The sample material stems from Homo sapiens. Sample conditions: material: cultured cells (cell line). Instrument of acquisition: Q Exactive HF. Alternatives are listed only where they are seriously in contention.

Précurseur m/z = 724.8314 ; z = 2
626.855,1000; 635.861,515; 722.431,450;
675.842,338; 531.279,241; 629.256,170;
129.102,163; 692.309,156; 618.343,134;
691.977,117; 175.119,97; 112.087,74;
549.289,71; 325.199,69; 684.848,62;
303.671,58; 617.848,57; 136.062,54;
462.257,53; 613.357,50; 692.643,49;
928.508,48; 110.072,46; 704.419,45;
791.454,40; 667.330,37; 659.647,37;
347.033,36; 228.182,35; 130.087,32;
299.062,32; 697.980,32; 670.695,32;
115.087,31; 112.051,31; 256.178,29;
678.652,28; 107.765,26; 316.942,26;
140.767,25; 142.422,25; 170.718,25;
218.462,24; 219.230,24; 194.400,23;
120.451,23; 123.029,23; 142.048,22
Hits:
1. RVS[+79.9663]HS[+79.9663]PPPKQR: high, 99%
Mods: phosphorylation on S3 and phosphorylation on S5
Elemental formula: C55H95N21O21P2
Calculated monoisotopic mass: 1447.6487 Da
Error: -0.3 ppm
Bonds covered: 3 of 10
Protein: Serine/arginine repetitive matrix protein 1 (SRRM1, Q8IYB3)
Species: Homo sapiens
Ion assignments:
110.07 → Imm-H
112.09 → Imm-R-NH3
175.12 → y_1
228.18 → a_2
256.18 → b_2
325.20 → b_3-H3PO4
462.26 → b_4-H3PO4
629.26 → b_5-H3PO4
675.84 → prec-H3PO4++
722.43 → y_6
791.45 → y_7-H3PO4
928.51 → y_8-H3PO4